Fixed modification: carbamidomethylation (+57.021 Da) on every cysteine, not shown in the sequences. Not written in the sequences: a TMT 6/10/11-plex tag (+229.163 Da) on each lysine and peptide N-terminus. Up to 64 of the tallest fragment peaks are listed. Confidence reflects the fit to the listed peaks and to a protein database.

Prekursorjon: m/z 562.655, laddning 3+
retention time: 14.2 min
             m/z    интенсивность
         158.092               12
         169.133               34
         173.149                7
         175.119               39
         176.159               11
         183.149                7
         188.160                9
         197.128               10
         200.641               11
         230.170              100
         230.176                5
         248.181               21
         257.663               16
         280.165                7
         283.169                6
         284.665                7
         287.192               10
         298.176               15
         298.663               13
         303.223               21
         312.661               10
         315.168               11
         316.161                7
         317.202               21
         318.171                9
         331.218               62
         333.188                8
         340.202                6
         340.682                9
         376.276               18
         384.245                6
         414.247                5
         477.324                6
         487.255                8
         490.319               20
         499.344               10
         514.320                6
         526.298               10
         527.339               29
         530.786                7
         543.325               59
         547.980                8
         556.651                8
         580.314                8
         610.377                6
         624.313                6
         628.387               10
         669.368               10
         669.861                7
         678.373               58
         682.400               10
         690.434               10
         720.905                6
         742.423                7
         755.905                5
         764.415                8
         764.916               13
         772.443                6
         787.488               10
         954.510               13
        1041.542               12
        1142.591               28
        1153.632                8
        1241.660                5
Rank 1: TPVTSGSQRPLSAR (0.99)
Theoretical neutral mass: 1684.9423 Da; Neutral mass: 1684.943 Da
Fragment annotation:
175.12,y1
333.19,y3
543.33,y5
414.25,y7^2
580.31,y11^2
678.37,y13^2
331.22,b1
527.34,b3
628.39,b4
772.44,b6
720.91,b12^2
158.09,y1-NH3
316.16,y3-NH3
526.30,y5-NH3
682.40,y6-NH3
954.51,y9-NH3
1041.54,y10-NH3
1142.59,y11-NH3
1241.66,y12-NH3
669.37,y13-H2O^2
669.86,y13-NH3^2
610.38,b4-H2O
303.22,a1
499.34,a3
556.65,precursor-H2O^3
169.13,internal PV-CO
197.13,internal PV
280.17,internal PVT-H2O
298.18,internal PVT
230.17,whole tag

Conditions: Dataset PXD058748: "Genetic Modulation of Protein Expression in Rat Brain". Taxonomy: Rattus norvegicus. Experimental condition: material: whole brain. The protein sample was treated with trypsin for digestion. Instrument = Orbitrap Fusion; fragmentation = HCD.